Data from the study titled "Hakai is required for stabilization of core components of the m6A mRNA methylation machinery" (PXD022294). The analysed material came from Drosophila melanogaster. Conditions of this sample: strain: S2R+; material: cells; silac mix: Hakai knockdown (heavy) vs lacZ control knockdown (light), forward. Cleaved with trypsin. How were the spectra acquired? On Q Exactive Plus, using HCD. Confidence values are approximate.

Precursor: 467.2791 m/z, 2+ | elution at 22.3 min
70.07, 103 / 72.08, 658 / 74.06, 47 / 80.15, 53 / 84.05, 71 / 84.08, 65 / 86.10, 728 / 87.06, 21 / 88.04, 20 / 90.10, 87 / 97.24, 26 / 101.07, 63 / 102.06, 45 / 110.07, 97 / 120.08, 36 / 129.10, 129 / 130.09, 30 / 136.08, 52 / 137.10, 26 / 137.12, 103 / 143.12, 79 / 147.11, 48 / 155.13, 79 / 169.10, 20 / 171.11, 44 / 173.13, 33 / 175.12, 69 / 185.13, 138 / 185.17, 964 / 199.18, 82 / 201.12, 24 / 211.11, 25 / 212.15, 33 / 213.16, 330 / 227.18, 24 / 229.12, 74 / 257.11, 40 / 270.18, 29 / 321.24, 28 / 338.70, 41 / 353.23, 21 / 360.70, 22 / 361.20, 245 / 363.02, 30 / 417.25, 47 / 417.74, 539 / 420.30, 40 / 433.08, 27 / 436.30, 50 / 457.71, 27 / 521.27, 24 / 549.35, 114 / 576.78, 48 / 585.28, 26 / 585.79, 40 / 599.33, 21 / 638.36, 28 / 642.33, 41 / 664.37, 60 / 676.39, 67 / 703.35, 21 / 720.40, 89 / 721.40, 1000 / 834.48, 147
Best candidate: VLGDEVK[Label:13C(6)15N(2)]R[Label:13C(6)15N(4)]
Posterior probability: 99%
Modified residues: a heavy SILAC label on K7 and a heavy SILAC label on R8 | Molecular formula: C27[13C]12H70N6[15N]6O13 | Calculated monoisotopic mass: 932.5410 Da | Precursor error: +2.8 ppm | Intensity explained: 73% | Backbone bonds with an ion: 7 of 7 | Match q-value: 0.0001 | Protein: RE46634p (l(2)37Cd, Q5BIF0) | Observed mass: 932.544 Da | Stretches of unproven order: none
Ion assignments: 185.13 -> y1, 321.24 -> y2, 420.30 -> y3, 549.35 -> y4, 664.37 -> y5, 721.40 -> y6, 361.20 -> y6++, 834.48 -> y7, 417.74 -> y7++, 213.16 -> b2, 270.18 -> b3, 185.17 -> a2, 143.12 -> internal-LG-CO, 171.11 -> internal-LG, 201.12 -> internal-EV-CO, 211.11 -> internal-EV-H2O, 229.12 -> internal-EV, 72.08 -> Imm-V, 84.05 -> Imm-E-H2O, 86.10 -> Imm-L/I, 88.04 -> Imm-D, 102.06 -> Imm-E